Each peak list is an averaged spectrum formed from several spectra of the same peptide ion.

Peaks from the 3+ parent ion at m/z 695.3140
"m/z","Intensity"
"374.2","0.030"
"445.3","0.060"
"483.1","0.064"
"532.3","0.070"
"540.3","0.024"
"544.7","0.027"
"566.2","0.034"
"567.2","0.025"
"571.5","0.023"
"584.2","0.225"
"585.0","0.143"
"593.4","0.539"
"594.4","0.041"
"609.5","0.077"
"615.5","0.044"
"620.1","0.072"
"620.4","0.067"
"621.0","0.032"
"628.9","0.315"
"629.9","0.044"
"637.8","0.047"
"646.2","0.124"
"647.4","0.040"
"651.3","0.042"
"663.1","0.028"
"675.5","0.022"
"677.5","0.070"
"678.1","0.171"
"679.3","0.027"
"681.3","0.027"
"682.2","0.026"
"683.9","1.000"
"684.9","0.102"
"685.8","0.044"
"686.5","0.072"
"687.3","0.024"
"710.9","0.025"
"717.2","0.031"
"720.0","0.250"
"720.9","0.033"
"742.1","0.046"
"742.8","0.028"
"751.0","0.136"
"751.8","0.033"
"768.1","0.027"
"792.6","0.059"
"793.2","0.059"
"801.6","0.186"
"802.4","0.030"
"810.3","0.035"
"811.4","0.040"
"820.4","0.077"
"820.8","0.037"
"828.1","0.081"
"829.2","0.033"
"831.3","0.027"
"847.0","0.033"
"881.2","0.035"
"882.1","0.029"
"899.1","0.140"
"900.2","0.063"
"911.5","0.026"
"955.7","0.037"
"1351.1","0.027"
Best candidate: Q(pyro)ENQTDEAPKENANSAQAR
Assignment confidence: 99%
Other contenders: nothing close
PTMs: cyclisation to pyroglutamate on Q1
Formula: C82H130N28O36
Bonds covered: 11 of 18
Protein's organism: Escherichia coli
Assigned peaks: y3 374.2 | y4 445.3 | b4 483.1 | y5 532.3 | y10++ 544.7 | b5-H2O 566.2 | b5 584.2 | y11++ 593.4 | y12++ 628.9 | y6 646.2 | b12++ 683.9 | y7 717.2 | b13++ 720.0 | y14++ 751.0 | y15++ 801.6 | b7-H2O 810.3 | b15++ 820.4 | b7 828.1 | b7 isotope 829.2 | y8 831.3 | b8 899.1 | b8 isotope 900.2

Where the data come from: Organism(s): Escherichia coli. The method of fragmentation was CID. Fragments were measured at unit resolution, so match them within 0.5 m/z.